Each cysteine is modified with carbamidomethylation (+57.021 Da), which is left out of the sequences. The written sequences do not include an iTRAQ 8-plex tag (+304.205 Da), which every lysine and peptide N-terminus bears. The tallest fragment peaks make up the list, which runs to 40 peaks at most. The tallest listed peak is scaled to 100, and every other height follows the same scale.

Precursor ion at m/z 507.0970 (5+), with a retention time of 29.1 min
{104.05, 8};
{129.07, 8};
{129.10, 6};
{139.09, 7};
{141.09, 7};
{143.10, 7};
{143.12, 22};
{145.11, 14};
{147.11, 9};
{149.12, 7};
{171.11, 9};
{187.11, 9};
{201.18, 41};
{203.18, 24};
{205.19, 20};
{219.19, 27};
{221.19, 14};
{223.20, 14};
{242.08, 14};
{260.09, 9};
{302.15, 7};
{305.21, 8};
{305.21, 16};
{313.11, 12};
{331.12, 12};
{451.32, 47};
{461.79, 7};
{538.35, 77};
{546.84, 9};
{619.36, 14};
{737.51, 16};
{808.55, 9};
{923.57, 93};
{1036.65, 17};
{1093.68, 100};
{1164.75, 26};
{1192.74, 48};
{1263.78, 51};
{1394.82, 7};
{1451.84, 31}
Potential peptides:
* KADIGVAMGIAGSDVSK	0.99
Mods: only the fixed ones | Chemical formula: C89[13C]21H191N28[15N]3O33S | Calculated mass: 2530.4557 Da | Share of listed intensity explained: 66% | Precursor neutral mass: 2530.449 Da | Residues the ladder does not order: I10-V15
Ion assignments:
104.05,imm M
129.07,internal AG
187.11,internal VS
302.15,internal VAM
305.21,cleaved tag
331.12,internal AGSD
451.32,y_1
538.35,y_2
737.51,b_1
808.55,b_2
923.57,b_3
1036.65,b_4
1093.68,b_5
1164.75,a_6
1192.74,b_6
1263.78,b_7
1394.82,b_8
1451.84,b_9

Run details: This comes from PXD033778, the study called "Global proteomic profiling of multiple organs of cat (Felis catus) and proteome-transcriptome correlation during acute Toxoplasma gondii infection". Species of origin: Felis catus. The digestion used trypsin. Instrument = TripleTOF 5600.